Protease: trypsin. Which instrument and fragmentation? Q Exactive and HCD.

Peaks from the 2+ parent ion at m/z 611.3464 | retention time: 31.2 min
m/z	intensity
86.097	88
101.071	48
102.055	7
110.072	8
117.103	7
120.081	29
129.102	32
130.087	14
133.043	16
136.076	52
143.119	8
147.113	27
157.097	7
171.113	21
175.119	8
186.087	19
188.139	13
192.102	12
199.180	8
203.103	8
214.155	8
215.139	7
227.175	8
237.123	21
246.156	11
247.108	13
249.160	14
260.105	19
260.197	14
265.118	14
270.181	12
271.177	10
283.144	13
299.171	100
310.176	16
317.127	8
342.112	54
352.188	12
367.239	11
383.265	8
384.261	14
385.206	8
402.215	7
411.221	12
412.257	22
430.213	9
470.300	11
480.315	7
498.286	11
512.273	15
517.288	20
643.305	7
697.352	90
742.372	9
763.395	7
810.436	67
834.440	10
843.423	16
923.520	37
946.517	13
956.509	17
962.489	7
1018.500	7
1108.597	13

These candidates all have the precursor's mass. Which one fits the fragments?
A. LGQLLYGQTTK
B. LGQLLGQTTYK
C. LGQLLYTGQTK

B fits best.

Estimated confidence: very high
Ions assigned: 86.097 = imm. L/I; 101.071 = imm. Q; 129.102 = y1-H2O+; 130.087 = y1-NH3+; 136.076 = imm. Y; 143.119 = a2+; 147.113 = y1+; 171.113 = b2+; 186.087 = int(GQ); 199.180 = int(LL-CO); 203.103 = int(TT); 227.175 = int(LL); 237.123 = int(TY-CO); 247.108 = int(TY-H2O); 265.118 = int(TY); 271.177 = a3+; 299.171 = b3+; 310.176 = y2+; 384.261 = a4+; 411.221 = y3+; 412.257 = b4+; 512.273 = y4+; 517.288 = y9-H2O++; 697.352 = y6+; 810.436 = y7+; 923.520 = y8+; 1108.597 = y10+